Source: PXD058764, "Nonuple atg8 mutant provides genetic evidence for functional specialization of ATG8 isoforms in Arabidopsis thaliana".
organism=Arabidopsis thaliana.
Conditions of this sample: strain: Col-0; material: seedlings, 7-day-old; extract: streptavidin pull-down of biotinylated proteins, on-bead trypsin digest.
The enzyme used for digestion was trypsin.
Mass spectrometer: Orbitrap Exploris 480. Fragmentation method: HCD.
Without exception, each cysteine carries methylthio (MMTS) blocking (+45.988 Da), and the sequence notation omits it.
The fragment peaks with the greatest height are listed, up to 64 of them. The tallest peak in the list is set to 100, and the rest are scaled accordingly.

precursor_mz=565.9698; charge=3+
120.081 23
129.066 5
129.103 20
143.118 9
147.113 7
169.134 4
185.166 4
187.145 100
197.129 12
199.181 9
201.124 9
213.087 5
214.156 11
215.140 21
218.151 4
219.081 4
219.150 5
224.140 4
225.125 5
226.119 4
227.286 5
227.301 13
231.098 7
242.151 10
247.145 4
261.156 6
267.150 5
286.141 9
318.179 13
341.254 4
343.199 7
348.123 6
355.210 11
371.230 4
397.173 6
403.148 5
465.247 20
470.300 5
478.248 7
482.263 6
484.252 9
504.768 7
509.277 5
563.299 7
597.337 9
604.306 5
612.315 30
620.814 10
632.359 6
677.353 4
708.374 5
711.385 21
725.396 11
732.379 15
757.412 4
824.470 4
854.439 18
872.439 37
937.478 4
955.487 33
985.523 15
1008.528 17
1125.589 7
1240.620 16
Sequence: TLQIDGITEQIEHAK [near certain, 99%]
Elemental formula: C73H122N20O26; Theoretical neutral mass: 1694.8839 Da; Precursor mass error: +2.2 ppm; Share of listed intensity explained: 54%; Backbone bonds with an ion: 12 of 14; Neutral mass: 1694.888 Da
Fragment matches: 129.103 [y1-H2O]; 147.113 [y1]; 187.145 [a2]; 197.129 [b2-H2O]; 201.124 [y2-NH3]; 213.087 [internal-TE-H2O]; 214.156 [internal-LQ-CO]; 215.140 [b2]; 218.151 [y2]; 231.098 [internal-TE]; 242.151 [internal-LQ]; 286.141 [internal-IDG]; 343.199 [b3]; 355.210 [y3]; 478.248 [y8^2+]; 484.252 [y4]; 563.299 [y10^2+]; 597.337 [y5]; 620.814 [y11^2+]; 677.353 [y12^2+]; 708.374 [y6-NH3]; 725.396 [y6]; 732.379 [y13-H2O^2+]; 854.439 [y7]; 937.478 [y8-H2O]; 955.487 [y8]; 1125.589 [y10]; 1240.620 [y11]